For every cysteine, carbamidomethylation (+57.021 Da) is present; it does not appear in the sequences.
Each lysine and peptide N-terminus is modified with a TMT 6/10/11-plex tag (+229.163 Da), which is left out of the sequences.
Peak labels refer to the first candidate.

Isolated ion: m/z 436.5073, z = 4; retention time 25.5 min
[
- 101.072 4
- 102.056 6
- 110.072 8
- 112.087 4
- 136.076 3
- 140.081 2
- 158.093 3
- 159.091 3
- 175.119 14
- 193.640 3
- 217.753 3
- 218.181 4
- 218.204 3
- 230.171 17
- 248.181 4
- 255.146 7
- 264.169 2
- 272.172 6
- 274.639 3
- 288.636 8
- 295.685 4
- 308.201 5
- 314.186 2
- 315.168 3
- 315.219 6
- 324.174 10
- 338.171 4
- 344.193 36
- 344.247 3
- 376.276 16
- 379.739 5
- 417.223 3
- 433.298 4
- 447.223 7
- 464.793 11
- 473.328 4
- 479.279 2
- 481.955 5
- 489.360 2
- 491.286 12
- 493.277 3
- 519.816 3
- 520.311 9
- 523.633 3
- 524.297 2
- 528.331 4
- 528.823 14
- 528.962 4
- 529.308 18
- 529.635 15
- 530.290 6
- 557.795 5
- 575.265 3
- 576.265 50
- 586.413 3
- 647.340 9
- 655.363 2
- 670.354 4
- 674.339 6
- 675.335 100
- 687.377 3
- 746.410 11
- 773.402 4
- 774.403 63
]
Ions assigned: 175.12 [y1+] | 272.17 [y2+] | 315.22 [y3++] | 379.74 [y4++] | 464.79 [y6++] | 528.82 [y7++] | 193.64 [b1++] | 687.38 [b3+] | 344.19 [b3++] | 493.28 [b6++] | 557.80 [b7++] | 491.29 [b8+++] | 523.63 [b9+++] | 158.09 [y1-NH3+] | 255.15 [y2-NH3+] | 519.82 [y7-H2O++] | 520.31 [y7-NH3++] | 670.35 [b3-NH3+] | 101.07 [immonium Q] | 102.06 [immonium E] | 112.09 [immonium R-NH3] | 159.09 [immonium W] | 230.17 [whole tag]
Proposed sequence: RWDQGLEKPR
Reliability: 0.99
Chemical formula: C72[13C]8H129N21[15N]2O20
Precursor error: +0.4 ppm
Intensity explained: 30%
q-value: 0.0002
Source protein: Protein flightless-1 homolog (Flii, Q5RKI5)
Position in protein: 475-484
Observed mass: 1742.000 Da
Order taken from the database: W2-D3, G5-L6

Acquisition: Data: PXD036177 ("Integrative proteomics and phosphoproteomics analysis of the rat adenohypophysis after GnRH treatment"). Sample source (organism): Rattus norvegicus. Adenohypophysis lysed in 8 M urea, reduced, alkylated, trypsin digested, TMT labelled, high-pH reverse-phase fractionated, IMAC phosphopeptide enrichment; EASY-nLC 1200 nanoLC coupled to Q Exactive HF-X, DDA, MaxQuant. The sample: material: adenohypophysis; multiplexed conditions: negative control and GnRH (gonadorelin) treated. The digesting enzyme was trypsin. Acquired with HCD fragmentation.